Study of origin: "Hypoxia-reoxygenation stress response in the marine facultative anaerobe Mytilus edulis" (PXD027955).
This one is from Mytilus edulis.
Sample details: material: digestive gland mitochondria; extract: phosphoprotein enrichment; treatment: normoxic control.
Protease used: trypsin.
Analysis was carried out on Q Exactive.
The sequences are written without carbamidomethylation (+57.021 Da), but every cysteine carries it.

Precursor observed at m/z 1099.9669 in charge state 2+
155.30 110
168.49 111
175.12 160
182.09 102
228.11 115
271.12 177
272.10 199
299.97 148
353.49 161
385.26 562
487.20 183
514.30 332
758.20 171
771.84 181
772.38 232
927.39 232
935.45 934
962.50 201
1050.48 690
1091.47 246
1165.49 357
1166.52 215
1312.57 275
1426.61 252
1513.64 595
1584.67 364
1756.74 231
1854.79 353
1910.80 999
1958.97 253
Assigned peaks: 175.12 y1 +R; 385.26 y3 +PL; 514.30 y4 +E; 772.38 y6 +EE; 935.45 y7 +Y; 1050.48 y8 +D; 1165.49 y9 +D; 1312.57 y10 +F; 1426.61 y11 +N; 1513.64 y12 +S; 1584.67 y13 +A; 1756.74 y15 +GD; 927.39 y16^2+ +P; 1910.80 y17 +G; 271.12 b2-H2O; 272.10 b2-NH3; 1091.47 p-NH3^2+
Possible sequences: {"CKGPGDASNFDDYEEEPLR": "99%"}
Molecular formula: C92H135N25O36S | Calculated mass: 2197.9222 Da | Matched intensity: 75% | Backbone bonds with an ion: 14 of 18 | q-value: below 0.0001